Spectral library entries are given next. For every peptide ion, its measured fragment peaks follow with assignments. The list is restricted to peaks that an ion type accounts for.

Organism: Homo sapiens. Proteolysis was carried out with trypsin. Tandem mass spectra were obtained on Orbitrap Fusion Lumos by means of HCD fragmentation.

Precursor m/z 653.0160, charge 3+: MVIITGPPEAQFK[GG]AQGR
199.1795	138	internal-II-28
203.1205	355	a2
227.1743	55	internal-II
231.1153	357	b2
232.1400	62	y2
344.1998	218	b3
360.1968	44	y3
431.2351	97	y4
623.3195	90	y10^2
663.3337	50	y11-17^2
671.8464	999	y11^2
673.3696	101	y5
700.3563	325	y12^2
741.8801	39	y13-18^2
742.3704	40	y13-17^2
750.8810	326	y13^2
807.4211	128	y14^2
820.4398	160	y6
863.9655	54	y15^2
948.5006	130	y7
1019.5350	139	y8
1148.5793	55	y9
1245.6282	394	y10
1342.6837	64	y11
1399.7014	37	y12
1500.7389	46	y13
Confidence in the match: almost certain